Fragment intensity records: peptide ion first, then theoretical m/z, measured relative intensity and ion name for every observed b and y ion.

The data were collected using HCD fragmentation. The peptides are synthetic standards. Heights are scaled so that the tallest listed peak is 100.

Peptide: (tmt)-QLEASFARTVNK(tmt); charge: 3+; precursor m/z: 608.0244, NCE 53
  120.081	100 = Imm-F
  358.229	88 = b1+
  376.276	22 = y1+
  471.313	37 = b2+
  490.319	25 = y2+
  589.387	8 = y3+
  600.355	55 = b3+
  671.393	26 = b4+
  690.435	6 = y4+
  758.425	21 = b5+
  905.493	2 = b6+
  976.530	3 = b7+

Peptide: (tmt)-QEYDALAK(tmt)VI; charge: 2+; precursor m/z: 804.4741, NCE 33
  358.229	33 = b1+
  487.271	34 = b2+
  588.428	16 = y3+
  650.335	10 = b3+
  659.465	25 = y4+
  689.393	84 = b8++
  738.927	100 = b9++
  765.362	55 = b4+
  836.399	17 = b5+
  843.586	39 = y6+
  949.483	19 = b6+
  958.613	8 = y7+
  1020.520	13 = b7+
  1121.677	18 = y8+
  1250.719	18 = y9+

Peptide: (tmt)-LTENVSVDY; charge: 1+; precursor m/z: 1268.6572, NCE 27
  297.108	1 = y2+
  343.254	21 = b1+
  444.302	15 = b2+
  573.345	35 = b3+
  687.387	66 = b4+
  786.456	99 = b5+
  873.488	69 = b6+
  972.556	55 = b7+
  1087.583	100 = b8+

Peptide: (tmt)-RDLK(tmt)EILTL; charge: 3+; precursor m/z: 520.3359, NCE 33
  132.102	37 = y1+
  193.639	5 = b1++
  233.150	81 = y2+
  251.153	47 = b2++
  307.695	2 = b3++
  346.234	4 = y3+
  386.271	4 = b1+
  486.324	9 = b4++
  501.298	11 = b2+
  550.845	54 = b5++
  587.368	2 = y8++
  607.387	77 = b6++
  663.929	100 = b7++
  714.453	28 = b8++
  1058.702	9 = y7+

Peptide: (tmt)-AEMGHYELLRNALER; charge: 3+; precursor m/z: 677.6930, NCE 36
  175.119	100 = y1+
  301.207	12 = b1+
  304.162	6 = y2+
  378.189	62 = b5++
  417.246	4 = y3+
  430.250	23 = b2+
  436.259	2 = y7++
  459.721	17 = b6++
  488.283	8 = y4+
  492.801	23 = y8++
  524.242	56 = b7++
  557.322	2 = y9++
  561.290	12 = b3+
  580.784	17 = b8++
  602.326	19 = y5+
  618.312	62 = b4+
  637.326	2 = b9++
  638.854	4 = y10++
  707.383	8 = y11++
  715.377	8 = b10++
  735.894	8 = y12++
  755.371	21 = b5+
  758.427	2 = y6+
  772.398	6 = b11++
  801.414	15 = y13++
  807.917	10 = b12++
  864.459	8 = b13++
  865.936	6 = y14++
  918.434	4 = b6+
  928.980	29 = b14++
  1047.477	4 = b7+

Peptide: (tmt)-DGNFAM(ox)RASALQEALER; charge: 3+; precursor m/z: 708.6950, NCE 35
  175.119	100 = y1+
  345.197	40 = b1+
  488.283	40 = y4+
  516.262	30 = b3+
  617.325	20 = y5+
  622.341	10 = y11++
  663.330	30 = b4+
  734.367	30 = b5+
  745.384	20 = y6+
  818.901	10 = b13++
  854.420	10 = b14++
  929.505	20 = y8+
  1016.537	20 = y9+
  1087.574	20 = y10+

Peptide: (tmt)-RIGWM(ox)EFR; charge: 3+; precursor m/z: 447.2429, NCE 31
  175.119	30 = y1+
  193.639	11 = b1++
  278.692	6 = b3++
  299.636	2 = y4++
  322.187	100 = y2+
  371.732	5 = b4++
  386.271	2 = b1+
  392.676	1 = y5++
  445.249	9 = b5++
  451.230	26 = y3+
  509.771	41 = b6++
  556.377	2 = b3+
  583.305	10 = b7++
  598.265	16 = y4+
  742.456	2 = b4+
  784.345	2 = y5+
  841.366	2 = y6+

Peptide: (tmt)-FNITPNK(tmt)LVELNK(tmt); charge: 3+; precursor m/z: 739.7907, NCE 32
  376.276	20 = y1+
  377.239	36 = b1+
  490.319	32 = y2+
  491.282	32 = b2+
  603.403	48 = y3+
  604.366	36 = b3+
  637.387	52 = b7++
  651.431	12 = y7++
  693.929	76 = b8++
  705.413	56 = b4+
  708.453	4 = y8++
  732.445	56 = y4+
  743.463	68 = b9++
  756.979	96 = y9++
  807.503	60 = y10++
  807.985	100 = b10++
  831.514	48 = y5+
  864.045	24 = y11++
  864.527	44 = b11++
  916.509	4 = b6+
  921.067	56 = y12++
  921.548	64 = b12++
  944.598	24 = y6+
  1512.951	12 = y9+
  1613.999	4 = y10+

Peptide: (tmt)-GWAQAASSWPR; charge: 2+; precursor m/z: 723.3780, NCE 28
  175.119	78 = y1+
  272.172	70 = y2+
  287.192	92 = b1+
  458.251	22 = y3+
  473.271	68 = b2+
  544.308	64 = b3+
  632.315	24 = y5+
  672.367	36 = b4+
  703.352	50 = y6+
  743.404	54 = b5+
  774.389	100 = y7+
  814.441	50 = b6+
  902.448	64 = y8+
  973.485	56 = y9+
  988.505	72 = b8+
  1174.584	44 = b9+

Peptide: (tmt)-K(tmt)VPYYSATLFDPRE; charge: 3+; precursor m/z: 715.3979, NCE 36
  294.218	7 = b1++
  304.162	1 = y2+
  343.752	9 = b2++
  401.214	100 = y3+
  473.810	12 = b4++
  555.342	10 = b5++
  587.428	7 = b1+
  598.858	16 = b6++
  634.376	19 = b7++
  684.900	26 = b8++
  686.497	8 = b2+
  741.442	5 = b9++
  872.490	14 = b11++
  946.613	1 = b4+
  1035.510	2 = y9+
  1109.676	1 = b5+
  1196.708	1 = b6+
  1198.574	1 = y10+

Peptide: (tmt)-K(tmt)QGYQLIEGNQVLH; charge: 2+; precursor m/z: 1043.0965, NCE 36
  156.077	100 = y1+
  269.161	41 = y2+
  368.229	7 = y3+
  587.428	19 = b1+
  645.403	40 = b7++
  667.352	4 = y6+
  709.924	45 = b8++
  715.487	12 = b2+
  738.435	22 = b9++
  772.508	8 = b3+
  795.456	59 = b10++
  859.486	72 = b11++
  909.020	15 = b12++
  935.571	15 = b4+
  965.562	7 = b13++
  1063.630	27 = b5+
  1176.714	24 = b6+
  1289.798	18 = b7+
  1418.841	13 = b8+
  1589.905	9 = b10+
  1717.964	8 = b11+

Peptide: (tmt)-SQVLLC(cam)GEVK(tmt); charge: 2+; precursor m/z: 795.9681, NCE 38
  317.202	39 = b1+
  376.276	87 = y1+
  445.261	100 = b2+
  475.344	43 = y2+
  544.329	100 = b3+
  604.387	12 = y3+
  657.413	93 = b4+
  661.408	36 = y4+
  770.497	47 = b5+
  821.439	60 = y5+
  930.528	18 = b6+
  934.523	46 = y6+
  987.549	8 = b7+
  1047.607	35 = y7+
  1116.592	28 = b8+
  1146.675	12 = y8+
  1215.661	10 = b9+
  1274.734	4 = y9+

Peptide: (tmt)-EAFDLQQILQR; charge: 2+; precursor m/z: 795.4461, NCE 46
  175.119	37 = y1+
  303.178	7 = y2+
  359.213	40 = b1+
  416.262	6 = y3+
  430.250	26 = b2+
  529.346	4 = y4+
  577.318	14 = b3+
  657.404	3 = y5+
  692.345	100 = b4+
  785.463	2 = y6+
  805.429	20 = b5+
  898.547	14 = y7+
  933.488	13 = b6+
  1013.574	2 = y8+
  1061.547	4 = b7+
  1231.679	2 = y10+

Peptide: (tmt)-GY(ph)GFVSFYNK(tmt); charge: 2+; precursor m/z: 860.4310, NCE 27
  287.192	24 = b1+
  376.276	100 = y1+
  490.319	72 = y2+
  530.221	30 = b2+
  587.243	11 = b3+
  653.382	59 = y3+
  734.311	41 = b4+
  800.450	35 = y4+
  833.380	81 = b5+
  887.482	89 = y5+
  920.412	15 = b6+
  986.551	18 = y6+
  1067.480	12 = b7+
  1133.619	6 = y7+
  1190.641	12 = y8+
  1230.543	20 = b8+
  1344.586	25 = b9+
  1433.670	7 = y9+